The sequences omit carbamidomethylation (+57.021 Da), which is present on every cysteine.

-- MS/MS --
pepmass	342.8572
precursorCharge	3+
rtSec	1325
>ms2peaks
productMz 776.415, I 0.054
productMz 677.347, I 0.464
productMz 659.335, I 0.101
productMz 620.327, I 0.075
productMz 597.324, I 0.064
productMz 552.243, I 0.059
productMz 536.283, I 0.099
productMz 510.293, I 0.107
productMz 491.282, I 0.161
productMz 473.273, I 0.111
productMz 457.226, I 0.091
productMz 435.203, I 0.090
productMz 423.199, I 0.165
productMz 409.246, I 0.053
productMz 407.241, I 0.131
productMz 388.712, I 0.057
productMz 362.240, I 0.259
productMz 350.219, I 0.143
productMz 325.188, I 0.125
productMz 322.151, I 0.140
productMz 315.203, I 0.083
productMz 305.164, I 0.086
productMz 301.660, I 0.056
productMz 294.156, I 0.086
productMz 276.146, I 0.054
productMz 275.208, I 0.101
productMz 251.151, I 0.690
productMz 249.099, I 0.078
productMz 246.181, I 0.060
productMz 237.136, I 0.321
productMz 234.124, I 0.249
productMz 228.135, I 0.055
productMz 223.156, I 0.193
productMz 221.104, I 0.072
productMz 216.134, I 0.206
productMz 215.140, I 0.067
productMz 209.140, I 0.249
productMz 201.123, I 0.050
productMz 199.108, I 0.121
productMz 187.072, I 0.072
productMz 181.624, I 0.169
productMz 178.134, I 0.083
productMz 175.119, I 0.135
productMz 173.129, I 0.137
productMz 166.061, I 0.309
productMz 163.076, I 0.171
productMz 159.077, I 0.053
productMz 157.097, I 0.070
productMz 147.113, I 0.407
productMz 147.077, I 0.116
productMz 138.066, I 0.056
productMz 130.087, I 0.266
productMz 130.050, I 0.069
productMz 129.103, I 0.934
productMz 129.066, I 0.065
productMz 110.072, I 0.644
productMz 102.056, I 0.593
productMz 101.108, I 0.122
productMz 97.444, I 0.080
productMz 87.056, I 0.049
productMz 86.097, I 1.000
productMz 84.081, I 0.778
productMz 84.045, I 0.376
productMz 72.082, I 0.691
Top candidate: LHVGEESKK, probability 99%
Modifications: none | Formula: C44H75N13O15 | Theoretical neutral mass: 1025.5506 Da | Precursor mass error: -0.8 ppm | Matched intensity: 78% | Bonds covered: 8 of 8 | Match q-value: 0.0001 | Precursor neutral mass: 1025.550 Da
Fragment matches:
| m/z | ion |
|---|---|
| 86.097 | Imm-L/I |
| 129.103 | y1-H2O |
| 84.081 | Imm-K-NH3 |
| 72.082 | Imm-V |
| 251.151 | b2 |
| 110.072 | Imm-H |
| 102.056 | Imm-E |
| 677.347 | y6 |
| 147.113 | y1 |
| 84.045 | Imm-E-H2O |
| 237.136 | internal HV |
| 130.087 | y1-NH3 |
| 362.240 | y3 |
| 209.140 | internal HV-CO |
| 216.134 | internal SK |
| 223.156 | a2 |
| 181.624 | y3^2 |
| 423.199 | internal HVGE |
| 491.282 | y4 |
| 350.219 | b3 |
| 407.241 | b4 |
| 101.108 | Imm-K |
| 473.273 | y4-H2O |
| 275.208 | y2 |
| 659.335 | y6-H2O |
| 536.283 | b5 |
| 294.156 | internal HVG |
| 305.164 | y8^3 |
| 620.327 | y5 |
| 187.072 | internal GE |
| 157.097 | internal VG |
| 388.712 | y7^2 |
| 301.660 | y5-H2O^2 |
| 776.415 | y7 |
| 159.077 | internal GE-CO |

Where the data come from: Organism(s): Mus musculus. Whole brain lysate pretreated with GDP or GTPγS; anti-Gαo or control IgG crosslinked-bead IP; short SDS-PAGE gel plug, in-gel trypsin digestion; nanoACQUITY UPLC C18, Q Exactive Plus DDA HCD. Conditions of this sample: material: whole brain lysate immunoprecipitate; treatment: anti-Gαo IP, GTPγS; dose: 100 µM nucleotide; extract: gel plug in-gel tryptic digest. The protein sample was treated with trypsin for digestion. For these measurements the instrument was Q Exactive Plus and fragmentation was done by HCD.